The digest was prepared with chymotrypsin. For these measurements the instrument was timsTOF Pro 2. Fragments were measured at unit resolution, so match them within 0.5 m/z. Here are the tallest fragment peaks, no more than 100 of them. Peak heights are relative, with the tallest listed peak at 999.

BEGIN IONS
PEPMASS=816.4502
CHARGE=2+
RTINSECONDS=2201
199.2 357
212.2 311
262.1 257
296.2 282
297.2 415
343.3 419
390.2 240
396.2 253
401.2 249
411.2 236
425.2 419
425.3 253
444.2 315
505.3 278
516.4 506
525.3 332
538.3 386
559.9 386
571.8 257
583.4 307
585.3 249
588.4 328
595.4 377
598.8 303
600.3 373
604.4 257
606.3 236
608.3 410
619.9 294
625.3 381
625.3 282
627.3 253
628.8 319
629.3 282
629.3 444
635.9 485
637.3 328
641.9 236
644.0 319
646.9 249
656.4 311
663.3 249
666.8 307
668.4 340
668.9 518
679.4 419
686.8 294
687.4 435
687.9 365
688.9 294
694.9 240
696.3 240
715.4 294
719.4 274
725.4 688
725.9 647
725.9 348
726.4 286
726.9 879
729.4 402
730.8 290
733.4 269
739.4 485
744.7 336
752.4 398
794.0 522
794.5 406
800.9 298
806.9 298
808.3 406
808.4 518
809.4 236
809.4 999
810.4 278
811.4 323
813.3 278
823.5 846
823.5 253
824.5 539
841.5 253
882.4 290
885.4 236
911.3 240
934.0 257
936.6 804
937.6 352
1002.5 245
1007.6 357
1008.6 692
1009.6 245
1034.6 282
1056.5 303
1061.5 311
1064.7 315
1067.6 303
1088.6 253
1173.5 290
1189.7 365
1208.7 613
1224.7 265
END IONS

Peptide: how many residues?
Number of residues: 15.

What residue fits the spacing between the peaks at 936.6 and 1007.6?
Here the gap is 71.0, a match for alanine (A) with its residue mass of 71.0.

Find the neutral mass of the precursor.
M = (m/z − 1.00728) × 2 = 1630.886 Da.

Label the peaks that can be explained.
y2 296.2, y3 425.2, y4 538.3, y5 625.3, y6 696.3, y7 809.4, b3 343.3, b8 823.5, b9 936.6, b10 1007.6, b12++ 604.4, b2-H2O 212.2, b12-H2O 1189.7, y7 isotope 810.4, b9 isotope 937.6

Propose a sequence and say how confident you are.
1. TKLPNGLVIASLENY | 99%

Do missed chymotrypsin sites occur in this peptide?
2; cleavage was missed after L7 and L12.

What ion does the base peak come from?
m/z 809.4 is assigned as y7, that is, the last 7 residues (IASLENY), charge 1+.